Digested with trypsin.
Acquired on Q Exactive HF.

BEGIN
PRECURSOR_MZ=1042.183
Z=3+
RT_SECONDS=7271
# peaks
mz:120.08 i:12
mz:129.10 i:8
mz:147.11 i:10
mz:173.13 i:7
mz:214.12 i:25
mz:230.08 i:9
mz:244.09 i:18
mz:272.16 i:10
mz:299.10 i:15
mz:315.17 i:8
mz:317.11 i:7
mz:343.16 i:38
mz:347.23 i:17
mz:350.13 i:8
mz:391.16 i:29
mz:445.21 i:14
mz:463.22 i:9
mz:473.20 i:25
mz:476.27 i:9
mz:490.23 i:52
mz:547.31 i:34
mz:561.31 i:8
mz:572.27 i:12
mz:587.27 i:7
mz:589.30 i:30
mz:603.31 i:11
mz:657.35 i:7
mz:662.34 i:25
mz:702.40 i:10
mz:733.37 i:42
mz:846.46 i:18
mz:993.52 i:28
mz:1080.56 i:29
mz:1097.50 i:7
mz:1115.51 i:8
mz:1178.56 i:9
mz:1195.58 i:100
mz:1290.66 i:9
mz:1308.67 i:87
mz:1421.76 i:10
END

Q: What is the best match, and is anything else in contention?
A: VNEFVIANDSAAGVDNSIIN[Deamidated]SFIADAESLK
Confidence: almost certain

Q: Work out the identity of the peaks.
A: Imm-F = 120.08 | y1-H2O = 129.10 | y1 = 147.11 | b2 = 214.12 | internal ND = 230.08 | internal NE = 244.09 | internal NDS-H2O = 299.10 | a3 = 315.17 | internal NDS = 317.11 | b3 = 343.16 | y3 = 347.23 | internal N[Deamidated]SF = 350.13 | internal NEF = 391.16 | internal IN[Deamidated]SF = 463.22 | b4-NH3 = 473.20 | y4 = 476.27 | b4 = 490.23 | y5 = 547.31 | b5-NH3 = 572.27 | b5 = 589.30 | y6 = 662.34 | y7 = 733.37 | y8 = 846.46 | y9 = 993.52 | y10 = 1080.56 | y11-NH3 = 1178.56 | y11 = 1195.58 | y12-H2O = 1290.66 | y12 = 1308.67 | y13 = 1421.76

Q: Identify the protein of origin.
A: Multifunctional fusion protein (rpoB, A0ABN0B7Z4), residues 331 to 360.

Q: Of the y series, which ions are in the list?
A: y1, y3, y4, y5, y6, y7, y8, y9, y10, y11, y12 and y13.

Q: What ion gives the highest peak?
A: The ion y11 gives the peak at m/z 1195.58; it corresponds to the last 11 residues (NSFIADAESLK), charge 1+.